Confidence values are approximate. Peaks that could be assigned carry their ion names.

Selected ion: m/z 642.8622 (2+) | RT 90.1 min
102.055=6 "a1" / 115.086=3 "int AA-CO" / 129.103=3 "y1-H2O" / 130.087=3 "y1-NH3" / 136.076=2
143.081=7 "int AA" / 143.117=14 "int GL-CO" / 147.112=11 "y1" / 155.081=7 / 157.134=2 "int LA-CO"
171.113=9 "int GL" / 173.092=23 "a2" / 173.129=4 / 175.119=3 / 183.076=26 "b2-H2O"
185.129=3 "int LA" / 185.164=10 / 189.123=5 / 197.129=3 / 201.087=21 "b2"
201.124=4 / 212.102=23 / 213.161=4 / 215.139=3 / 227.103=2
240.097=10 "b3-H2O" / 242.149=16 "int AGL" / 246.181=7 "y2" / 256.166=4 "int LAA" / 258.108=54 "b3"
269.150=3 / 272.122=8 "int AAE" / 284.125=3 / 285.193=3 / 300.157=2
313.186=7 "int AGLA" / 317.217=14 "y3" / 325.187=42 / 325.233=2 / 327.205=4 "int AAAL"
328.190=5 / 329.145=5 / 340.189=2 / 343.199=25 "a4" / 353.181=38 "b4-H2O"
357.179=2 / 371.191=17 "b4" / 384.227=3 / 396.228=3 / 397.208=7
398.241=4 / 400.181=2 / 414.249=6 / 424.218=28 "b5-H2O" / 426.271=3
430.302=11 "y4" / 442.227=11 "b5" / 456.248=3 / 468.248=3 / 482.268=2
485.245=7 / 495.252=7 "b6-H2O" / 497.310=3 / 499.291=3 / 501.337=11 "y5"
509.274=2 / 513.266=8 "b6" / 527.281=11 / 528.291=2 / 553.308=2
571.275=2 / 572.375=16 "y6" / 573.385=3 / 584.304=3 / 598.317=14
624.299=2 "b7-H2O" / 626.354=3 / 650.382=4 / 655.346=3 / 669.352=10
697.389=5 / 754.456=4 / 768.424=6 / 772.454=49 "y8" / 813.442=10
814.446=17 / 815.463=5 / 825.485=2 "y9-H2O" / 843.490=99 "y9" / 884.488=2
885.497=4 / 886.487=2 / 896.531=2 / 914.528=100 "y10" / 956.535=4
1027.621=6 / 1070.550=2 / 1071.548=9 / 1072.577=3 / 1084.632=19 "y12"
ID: EAGLAAEAAALAVK - 0.99
Molecular formula: C56H97N15O19
Mass error: +1.0 ppm
Matched intensity: 68%
Bond coverage: 11 of 13
Observed mass: 1283.710 Da
Order not fixed by the main ion series: E1-A2, E7-A8

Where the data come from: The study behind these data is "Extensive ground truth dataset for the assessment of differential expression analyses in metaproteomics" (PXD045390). Proteolysis: trypsin. Spectra from Orbitrap Exploris 480, fragmentation method HCD.